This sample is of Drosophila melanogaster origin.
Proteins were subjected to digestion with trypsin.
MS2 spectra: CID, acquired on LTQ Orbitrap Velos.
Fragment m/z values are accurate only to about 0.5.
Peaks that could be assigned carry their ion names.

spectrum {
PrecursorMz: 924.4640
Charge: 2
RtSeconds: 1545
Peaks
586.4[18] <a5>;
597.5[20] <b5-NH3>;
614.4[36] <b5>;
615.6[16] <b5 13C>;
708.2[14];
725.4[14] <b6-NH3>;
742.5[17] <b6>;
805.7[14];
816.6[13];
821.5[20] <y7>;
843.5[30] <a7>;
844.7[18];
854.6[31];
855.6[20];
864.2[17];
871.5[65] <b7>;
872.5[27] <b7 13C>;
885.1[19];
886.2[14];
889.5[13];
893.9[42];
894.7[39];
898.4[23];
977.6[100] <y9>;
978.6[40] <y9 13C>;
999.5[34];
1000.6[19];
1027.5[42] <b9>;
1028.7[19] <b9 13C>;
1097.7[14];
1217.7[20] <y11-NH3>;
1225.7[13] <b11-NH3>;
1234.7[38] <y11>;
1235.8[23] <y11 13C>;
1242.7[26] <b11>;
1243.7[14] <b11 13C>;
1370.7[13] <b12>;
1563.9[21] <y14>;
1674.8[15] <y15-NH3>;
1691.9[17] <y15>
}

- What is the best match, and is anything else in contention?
  RQLSEQEGVSQQTTTR, very high, 99%

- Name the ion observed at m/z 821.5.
  At m/z 821.5: y7, corresponding to the last 7 residues (SQQTTTR), charge 1+.

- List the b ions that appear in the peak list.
  b5, b6, b7, b9, b11 and b12.

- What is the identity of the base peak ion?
  Identity of m/z 977.6: y9 - the last 9 residues (GVSQQTTTR), charge 1+.